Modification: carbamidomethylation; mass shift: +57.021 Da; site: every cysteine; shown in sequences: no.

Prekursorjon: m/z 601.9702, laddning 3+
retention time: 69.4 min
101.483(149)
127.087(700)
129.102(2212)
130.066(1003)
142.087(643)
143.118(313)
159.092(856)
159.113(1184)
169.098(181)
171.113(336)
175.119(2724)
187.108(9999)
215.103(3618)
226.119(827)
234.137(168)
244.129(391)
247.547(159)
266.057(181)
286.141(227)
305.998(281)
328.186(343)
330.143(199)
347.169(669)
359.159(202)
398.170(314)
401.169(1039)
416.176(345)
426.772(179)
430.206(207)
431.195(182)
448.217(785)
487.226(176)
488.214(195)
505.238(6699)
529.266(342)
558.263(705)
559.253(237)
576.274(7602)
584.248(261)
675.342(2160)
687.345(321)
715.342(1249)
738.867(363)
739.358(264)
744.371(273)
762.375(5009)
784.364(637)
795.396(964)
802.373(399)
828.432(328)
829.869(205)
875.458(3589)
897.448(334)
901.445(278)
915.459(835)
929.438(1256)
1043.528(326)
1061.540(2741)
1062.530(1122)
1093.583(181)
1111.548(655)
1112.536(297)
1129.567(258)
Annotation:
  175.119 y1
  347.169 y3
  448.217 y4
  505.238 y5
  576.274 y6
  675.342 y7
  762.375 y8
  875.458 y9
  1061.540 y10
  738.867 y14^2
  795.396 y15^2
  215.103 b2
  328.186 b3
  929.438 b8
  1129.567 b10
  330.143 y3-NH3
  430.206 y4-H2O
  431.195 y4-NH3
  487.226 y5-H2O
  488.214 y5-NH3
  558.263 y6-H2O
  559.253 y6-NH3
  744.371 y8-H2O
  1043.528 y10-H2O
  1111.548 b10-H2O
  1112.536 b10-NH3
  187.108 a2
  901.445 a8
  143.118 int. IG-CO
  171.113 int. IG
  244.129 int. DK
  286.141 int. IGD
  359.159 int. DDK
  401.169 int. IGDD
  416.176 int. GDDK
  159.092 immonium W
Candidate sequences:
1. DVIGDDKWLSVAGTGDR (0.99)
Formula: C77H122N22O28; Monoisotopic mass: 1802.8799 Da; Share of listed intensity explained: 79%; Bond coverage: 11 of 16; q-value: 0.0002; Order not fixed by the main ion series: D1-V2, G4-K7, G15-D16

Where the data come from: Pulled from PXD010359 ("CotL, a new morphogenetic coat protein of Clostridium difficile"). Species sampled: Clostridioides difficile 630. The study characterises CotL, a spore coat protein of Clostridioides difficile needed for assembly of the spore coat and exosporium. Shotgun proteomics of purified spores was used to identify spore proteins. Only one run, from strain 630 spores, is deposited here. The sample: strain: 630; material: spores; extract: total spore proteins, urea 8 M. Digestion protease: trypsin. The instrument was Q Exactive HF, and the fragmentation method was HCD.